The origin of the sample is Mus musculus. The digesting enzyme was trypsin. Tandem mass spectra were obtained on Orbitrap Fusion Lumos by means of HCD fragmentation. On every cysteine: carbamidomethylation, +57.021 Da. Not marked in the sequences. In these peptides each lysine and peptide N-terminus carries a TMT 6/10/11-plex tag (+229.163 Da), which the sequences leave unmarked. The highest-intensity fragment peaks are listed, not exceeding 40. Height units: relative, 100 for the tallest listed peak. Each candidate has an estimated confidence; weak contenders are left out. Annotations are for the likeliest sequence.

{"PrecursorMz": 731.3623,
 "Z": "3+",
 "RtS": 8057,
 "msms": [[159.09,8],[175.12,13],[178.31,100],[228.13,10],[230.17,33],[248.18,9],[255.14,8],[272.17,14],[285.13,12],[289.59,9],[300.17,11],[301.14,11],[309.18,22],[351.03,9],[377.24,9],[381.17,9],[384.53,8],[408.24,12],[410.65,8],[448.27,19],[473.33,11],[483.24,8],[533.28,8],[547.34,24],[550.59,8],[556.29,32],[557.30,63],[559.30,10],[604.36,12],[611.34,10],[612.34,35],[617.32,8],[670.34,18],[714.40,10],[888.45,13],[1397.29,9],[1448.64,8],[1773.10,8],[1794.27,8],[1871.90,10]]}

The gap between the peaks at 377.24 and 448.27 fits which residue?
They sit 71.03 apart, and that matches alanine (A) (residue mass 71.04).

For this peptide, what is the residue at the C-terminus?
Arginine, written R.

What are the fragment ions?
m/z 175.12: y1 +R
m/z 272.17: y2 +P
m/z 533.28: y4 +FN
m/z 670.34: y5 +H
m/z 888.45: y7 +AF
m/z 377.24: b1 +F
m/z 448.27: b2 +A
m/z 547.34: b3 +V
m/z 604.36: b4 +G
m/z 255.14: y2-NH3
m/z 228.13: internal AVG
m/z 230.17: tag ion

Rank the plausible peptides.
#1 FAVGQDDGADVAFHFNPR | 99%

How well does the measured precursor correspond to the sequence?
The calculated m/z comes out at 731.3623, for an error of +0.1 ppm.

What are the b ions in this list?
b1, b2, b3 and b4.

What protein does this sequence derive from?
Galectin-4 (Lgals4, Q8K419), residues 50 to 67 (other genes whose proteins hold it: 1).